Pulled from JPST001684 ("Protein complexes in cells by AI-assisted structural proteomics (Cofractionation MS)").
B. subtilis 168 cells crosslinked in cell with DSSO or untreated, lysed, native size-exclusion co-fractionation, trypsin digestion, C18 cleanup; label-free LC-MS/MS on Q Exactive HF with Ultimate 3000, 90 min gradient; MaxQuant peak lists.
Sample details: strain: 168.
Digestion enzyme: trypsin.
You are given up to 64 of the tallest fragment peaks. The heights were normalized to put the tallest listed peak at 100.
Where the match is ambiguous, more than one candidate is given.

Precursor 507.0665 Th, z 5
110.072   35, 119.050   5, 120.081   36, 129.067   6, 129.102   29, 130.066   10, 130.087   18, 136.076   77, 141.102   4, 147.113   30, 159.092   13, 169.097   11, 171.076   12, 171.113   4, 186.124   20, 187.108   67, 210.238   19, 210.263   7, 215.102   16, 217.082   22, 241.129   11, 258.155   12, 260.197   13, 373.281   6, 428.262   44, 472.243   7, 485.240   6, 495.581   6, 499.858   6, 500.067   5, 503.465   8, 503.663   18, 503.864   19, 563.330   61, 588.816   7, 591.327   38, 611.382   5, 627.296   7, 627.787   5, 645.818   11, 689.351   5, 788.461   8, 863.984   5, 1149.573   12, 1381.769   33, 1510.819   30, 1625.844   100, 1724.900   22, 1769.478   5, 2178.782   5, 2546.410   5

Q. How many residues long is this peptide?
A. 20 amino acid residues.

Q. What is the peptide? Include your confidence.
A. TRLGYTDVDEWREWLTHILK
Certainty: very high, 99%
Lower-ranked matches: none close

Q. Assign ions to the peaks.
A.
| m/z | ion |
|---|---|
| 110.07 | imm H |
| 129.10 | y1-H2O |
| 130.09 | y1-NH3 |
| 136.08 | imm Y |
| 147.11 | y1 |
| 159.09 | imm W |
| 171.11 | int(LG) |
| 186.12 | b3 2+ |
| 187.11 | int(DV-CO) |
| 215.10 | int(DV) |
| 217.08 | int(TD) |
| 241.13 | b2-NH3 |
| 258.16 | b2 |
| 260.20 | y2 |
| 373.28 | y3 |
| 428.26 | b4 |
| 503.47 | p-H2O 5+ |
| 503.66 | p-NH3 5+ |
| 503.86 | p-NH3 5+ 13C |
| 563.33 | a5 |
| 591.33 | b5 |
| 611.38 | y5 |
| 1381.77 | y10 |
| 1510.82 | y11 |
| 1625.84 | y12 |
| 1724.90 | y13 |